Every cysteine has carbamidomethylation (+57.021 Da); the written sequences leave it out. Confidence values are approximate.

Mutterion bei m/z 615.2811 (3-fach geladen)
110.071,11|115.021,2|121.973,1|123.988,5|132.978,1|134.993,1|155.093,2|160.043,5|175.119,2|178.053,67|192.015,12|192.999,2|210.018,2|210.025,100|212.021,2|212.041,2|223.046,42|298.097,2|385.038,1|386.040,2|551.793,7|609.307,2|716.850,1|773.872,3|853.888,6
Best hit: HCNSQN[Deamidated]GERCVAALAR, fairly high, 90%
Mods: deamidation on N6; Chemical formula: C71H118N28O26S2; Monoisotopic mass: 1842.8213 Da; Precursor mass error: +0.1 ppm; Explained intensity: 12%; Protein match: Cytosolic acyl coenzyme A thioester hydrolase (Acot7, Q91V12); Protein's organism: Mus musculus
What each peak is:
ion	m/z
Imm-H	110.071
y1	175.119
b2	298.097
y10²⁺	551.793
y11²⁺	609.307
y13²⁺	716.850
y14²⁺	773.872
y15²⁺	853.888

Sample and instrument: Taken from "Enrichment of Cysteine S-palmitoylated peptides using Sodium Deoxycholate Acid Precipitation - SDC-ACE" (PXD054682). The study's record names Acyrthosiphon pisum and Mus musculus. Sample conditions: material: tissue membrane protein fraction (pooled TMT mix of six tissues); tmt channels: kidney, heart, brain, liver, brown adipose tissue, white adipose tissue (2 replicates each), tissue mixture; extract: SDC-ACE enriched de-palmitoylated peptides; method: TMTpro labelling, high pH RP fractionation, Orbitrap Exploris 480, HCD; fraction: high pH fraction 01. The protease here was trypsin. These are HCD spectra.